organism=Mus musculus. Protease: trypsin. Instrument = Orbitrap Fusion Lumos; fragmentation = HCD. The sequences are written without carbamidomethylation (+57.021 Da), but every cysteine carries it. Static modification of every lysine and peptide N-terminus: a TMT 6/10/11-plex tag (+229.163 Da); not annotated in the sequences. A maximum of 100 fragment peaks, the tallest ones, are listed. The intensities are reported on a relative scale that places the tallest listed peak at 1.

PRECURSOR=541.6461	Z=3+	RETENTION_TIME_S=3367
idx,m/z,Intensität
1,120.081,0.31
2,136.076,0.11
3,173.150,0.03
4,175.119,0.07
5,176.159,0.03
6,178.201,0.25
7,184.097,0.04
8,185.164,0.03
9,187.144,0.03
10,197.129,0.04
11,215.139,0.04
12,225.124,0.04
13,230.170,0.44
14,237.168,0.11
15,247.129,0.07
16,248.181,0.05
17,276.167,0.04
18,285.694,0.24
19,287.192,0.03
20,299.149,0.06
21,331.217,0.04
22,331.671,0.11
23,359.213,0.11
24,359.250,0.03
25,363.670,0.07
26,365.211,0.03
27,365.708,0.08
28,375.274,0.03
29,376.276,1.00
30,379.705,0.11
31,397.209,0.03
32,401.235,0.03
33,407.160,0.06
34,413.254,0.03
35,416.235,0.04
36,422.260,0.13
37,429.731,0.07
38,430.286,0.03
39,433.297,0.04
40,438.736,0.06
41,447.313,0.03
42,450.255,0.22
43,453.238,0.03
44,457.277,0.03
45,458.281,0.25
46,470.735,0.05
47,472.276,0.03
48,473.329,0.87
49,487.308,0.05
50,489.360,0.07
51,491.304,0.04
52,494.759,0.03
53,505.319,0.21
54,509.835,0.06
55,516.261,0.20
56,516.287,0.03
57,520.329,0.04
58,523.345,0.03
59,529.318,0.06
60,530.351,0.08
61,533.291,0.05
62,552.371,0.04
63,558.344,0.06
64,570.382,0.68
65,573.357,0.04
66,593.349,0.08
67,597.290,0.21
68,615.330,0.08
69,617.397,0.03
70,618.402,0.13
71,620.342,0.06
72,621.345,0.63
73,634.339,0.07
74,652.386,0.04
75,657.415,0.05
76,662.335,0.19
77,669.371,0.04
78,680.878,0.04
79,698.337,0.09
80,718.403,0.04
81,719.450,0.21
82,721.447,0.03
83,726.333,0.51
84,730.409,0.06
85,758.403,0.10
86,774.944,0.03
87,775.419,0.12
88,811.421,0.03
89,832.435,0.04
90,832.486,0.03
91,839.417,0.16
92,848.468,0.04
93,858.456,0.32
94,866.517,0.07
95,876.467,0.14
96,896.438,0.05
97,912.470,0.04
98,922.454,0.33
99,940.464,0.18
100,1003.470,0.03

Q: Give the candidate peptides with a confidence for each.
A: GYM[+15.9949]ELTIPPK
Conf.: 99%

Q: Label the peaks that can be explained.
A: 376.276: y1, 473.329: y2, 237.168: y2^2, 570.382: y3, 285.694: y3^2, 287.192: b1, 450.255: b2, 597.290: b3, 726.333: b4, 839.417: b5, 940.464: b6, 359.250: y1-NH3, 552.371: y3-H2O, 533.291: b3-CH4SO, 662.335: b4-CH4SO, 775.419: b5-CH4SO, 876.467: b6-CH4SO, 922.454: b6-H2O, 422.260: a2, 698.337: a4, 811.421: a5, 912.470: a6, 187.144: int(LT-CO), 197.129: int(LT-H2O), 215.139: int(LT), 136.076: Imm-Y, 230.170: intact tag

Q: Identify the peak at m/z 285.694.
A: It is y3^2 at m/z 285.694: the last 3 residues (PPK), charge 2+.